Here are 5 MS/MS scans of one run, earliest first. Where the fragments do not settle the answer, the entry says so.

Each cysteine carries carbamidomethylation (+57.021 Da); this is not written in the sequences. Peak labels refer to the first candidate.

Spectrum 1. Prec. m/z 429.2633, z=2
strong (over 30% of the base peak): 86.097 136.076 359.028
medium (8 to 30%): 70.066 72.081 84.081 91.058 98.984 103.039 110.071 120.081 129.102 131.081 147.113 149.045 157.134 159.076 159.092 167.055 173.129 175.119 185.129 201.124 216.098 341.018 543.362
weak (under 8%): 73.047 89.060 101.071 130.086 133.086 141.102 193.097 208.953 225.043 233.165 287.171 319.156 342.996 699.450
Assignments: y1 = 175.119, y5 = 543.362, y7 = 699.450, b2 = 159.076, b3 = 216.098, a2 = 131.081, imm(V) = 72.081, imm(L/I) = 86.097
Top hit: SAGVLAALR
Confidence: low, 60%

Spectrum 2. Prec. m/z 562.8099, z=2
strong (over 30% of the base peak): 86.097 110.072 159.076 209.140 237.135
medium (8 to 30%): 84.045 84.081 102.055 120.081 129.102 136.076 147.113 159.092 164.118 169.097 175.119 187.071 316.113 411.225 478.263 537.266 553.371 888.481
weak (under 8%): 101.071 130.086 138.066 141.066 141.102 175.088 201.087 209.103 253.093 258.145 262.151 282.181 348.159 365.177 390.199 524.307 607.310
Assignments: y1 = 147.113, y2 = 365.177, y3 = 478.263, y4 = 607.310, y7 = 888.481, b2 = 237.135, y1-H2O = 129.102, y1-NH3 = 130.086, y2-NH3 = 348.159, a2 = 209.140, internal PA-CO = 141.102, internal PA = 169.097, internal PAL = 282.181, internal PALE = 411.225, internal PALEL = 524.307, imm(E-H2O) = 84.045, imm(K-NH3) = 84.081, imm(L/I) = 86.097, imm(E) = 102.055, imm(H) = 110.072, imm(W) = 159.092
Top hit: HVPALELW[Dioxidation]K
Confidence: fairly high, 90%
Chemical formula: C53H81N13O14
Theoretical neutral mass: 1123.6026 Da
Cleavages seen: 5 of 8
Order not fixed by the main ion series: H1-V2, P3-L5

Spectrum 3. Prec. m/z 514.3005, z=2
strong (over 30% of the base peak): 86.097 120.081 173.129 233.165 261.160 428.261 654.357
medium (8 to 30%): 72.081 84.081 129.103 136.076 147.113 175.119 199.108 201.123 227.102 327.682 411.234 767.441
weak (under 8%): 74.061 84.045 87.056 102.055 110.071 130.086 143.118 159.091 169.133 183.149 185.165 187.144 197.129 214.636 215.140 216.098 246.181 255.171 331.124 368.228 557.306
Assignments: y1 = 175.119, y4 = 428.261, y4 2+ = 214.636, y5 = 557.306, y6 = 654.357, y6 2+ = 327.682, y7 = 767.441, b2 = 261.160, y4-NH3 = 411.234, a2 = 233.165, internal PV-CO = 169.133, internal PV = 197.129, internal PE-CO = 199.108, internal PE = 227.102, imm(V) = 72.081, imm(E-H2O) = 84.045, imm(L/I) = 86.097, imm(E) = 102.055, imm(F) = 120.081
Top hit: IFLPEPVGR
Confidence: high, 99%
Chemical formula: C49H78N12O12
Theoretical neutral mass: 1026.5862 Da
Cleavages seen: 5 of 8
Order not fixed by the main ion series: I1-F2, P6-G8

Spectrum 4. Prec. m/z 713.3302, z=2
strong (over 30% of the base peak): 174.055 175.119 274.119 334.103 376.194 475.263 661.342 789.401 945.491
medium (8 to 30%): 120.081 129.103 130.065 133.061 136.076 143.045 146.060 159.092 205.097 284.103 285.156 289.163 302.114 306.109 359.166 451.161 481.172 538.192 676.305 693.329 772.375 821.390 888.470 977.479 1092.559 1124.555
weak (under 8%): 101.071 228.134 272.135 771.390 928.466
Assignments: y1 = 175.119, y2 = 289.163, y3 = 376.194, y4 = 475.263, y5 = 661.342, y6 = 789.401, y7 = 888.470, y8 = 945.491, y9 = 1092.559, b2 = 334.103, b3 = 481.172, b4 = 538.192, y2-NH3 = 272.135, y3-NH3 = 359.166, y6-H2O = 771.390, y6-NH3 = 772.375, y8-NH3 = 928.466, a2 = 306.109, internal FG = 205.097, internal VQ = 228.134, internal GVQ = 285.156, imm(Q) = 101.071, imm(F) = 120.081, imm(W) = 159.092
Top hit: DW[Dioxidation]FGVQWVSNR
Confidence: fairly high, 85%
Chemical formula: C65H88N18O19
Theoretical neutral mass: 1424.6473 Da
Cleavages seen: 9 of 10
Order not fixed by the main ion series: D1-W2

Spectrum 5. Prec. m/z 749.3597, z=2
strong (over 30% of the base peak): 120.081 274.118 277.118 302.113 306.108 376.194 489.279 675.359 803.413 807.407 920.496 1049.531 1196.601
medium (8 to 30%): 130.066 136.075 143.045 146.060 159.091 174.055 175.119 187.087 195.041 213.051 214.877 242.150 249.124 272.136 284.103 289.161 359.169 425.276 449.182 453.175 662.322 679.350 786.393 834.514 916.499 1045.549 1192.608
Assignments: y1 = 175.119, y2 = 289.161, y3 = 376.194, y4 = 489.279, y5 = 679.350, y6 = 807.407, y7 = 920.496, y8 = 1049.531, y9 = 1196.601, b2 = 302.113, b3 = 449.182, y2-NH3 = 272.136, y3-NH3 = 359.169, y5-NH3 = 662.322, b2-H2O = 284.103, a2 = 274.118, internal IQ = 242.150, internal FE-CO = 249.124, internal FE = 277.118, imm(F) = 120.081, imm(W) = 159.091
Top hit: DWFEIQW[Trp->Kynurenin]ISNR
Confidence: medium, 75%
Also possible: DW[Trp->Kynurenin]FEIQWISNR, very low, 10%

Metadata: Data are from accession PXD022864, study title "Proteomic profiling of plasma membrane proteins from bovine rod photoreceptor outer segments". The study covers Bos taurus and Mus musculus. Sample conditions: material: retina serial section; section number: 2. Enzymatic digestion was performed using trypsin. The instrument in this experiment was Q Exactive HF; ions were fragmented by HCD.